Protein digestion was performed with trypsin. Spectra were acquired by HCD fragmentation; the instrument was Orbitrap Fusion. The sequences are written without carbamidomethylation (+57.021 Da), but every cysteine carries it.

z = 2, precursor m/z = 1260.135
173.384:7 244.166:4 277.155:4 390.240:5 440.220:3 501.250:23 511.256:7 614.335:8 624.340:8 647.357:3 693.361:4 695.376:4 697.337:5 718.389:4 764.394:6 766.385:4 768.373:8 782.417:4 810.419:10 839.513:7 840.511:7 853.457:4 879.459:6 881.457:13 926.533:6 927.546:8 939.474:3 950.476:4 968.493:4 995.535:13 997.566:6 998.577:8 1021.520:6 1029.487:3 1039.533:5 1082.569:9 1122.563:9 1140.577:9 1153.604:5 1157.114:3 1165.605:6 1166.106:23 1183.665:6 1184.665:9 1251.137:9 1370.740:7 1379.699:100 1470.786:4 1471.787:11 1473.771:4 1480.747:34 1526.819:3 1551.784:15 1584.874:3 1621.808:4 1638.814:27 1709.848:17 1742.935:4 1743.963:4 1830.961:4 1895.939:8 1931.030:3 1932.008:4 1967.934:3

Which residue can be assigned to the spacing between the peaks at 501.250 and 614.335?
A residue mass of 113.084, that of leucine or isoleucine (L/I), matches the observed gap of 113.085.

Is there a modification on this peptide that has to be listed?
None to report.

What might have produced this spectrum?
IYLYAWASATPEASPANVLPCPK, probability 0.99

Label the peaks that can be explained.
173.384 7 ?
244.166 4 y2
277.155 4 b2
390.240 5 b3
440.220 3 internal YLY
501.250 23 y4
511.256 7 internal YLYA
614.335 8 y5
624.340 8 b5
647.357 3 ?
693.361 4 ?
695.376 4 ?
697.337 5 ?
718.389 4 ?
764.394 6 ?
766.385 4 ?
768.373 8 ?
782.417 4 ?
810.419 10 b6
839.513 7 ?
840.511 7 ?
853.457 4 a7
879.459 6 ?
881.457 13 b7
926.533 6 ?
927.546 8 ?
939.474 3 y18-H2O^2
950.476 4 b8-H2O
968.493 4 b8
995.535 13 y9
997.566 6 ?
998.577 8 ?
1021.520 6 b9-H2O
1029.487 3 ?
1039.533 5 b9
1082.569 9 y10
1122.563 9 b10-H2O
1140.577 9 b10
1153.604 5 y11
1157.114 3 ?
1165.605 6 ?
1166.106 23 ?
1183.665 6 ?
1184.665 9 ?
1251.137 9 precursor-H2O^2
1370.740 7 ?
1379.699 100 y13
1470.786 4 ?
1471.787 11 ?
1473.771 4 ?
1480.747 34 y14
1526.819 3 ?
1551.784 15 y15
1584.874 3 ?
1621.808 4 ?
1638.814 27 y16
1709.848 17 y17
1742.935 4 ?
1743.963 4 ?
1830.961 4 ?
1895.939 8 y18
1931.030 3 ?
1932.008 4 ?
1967.934 3 ?

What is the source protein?
WD40-like Beta Propeller Repeat protein (FEAC_03170, A0A0D8FXK3), residues 206 to 228.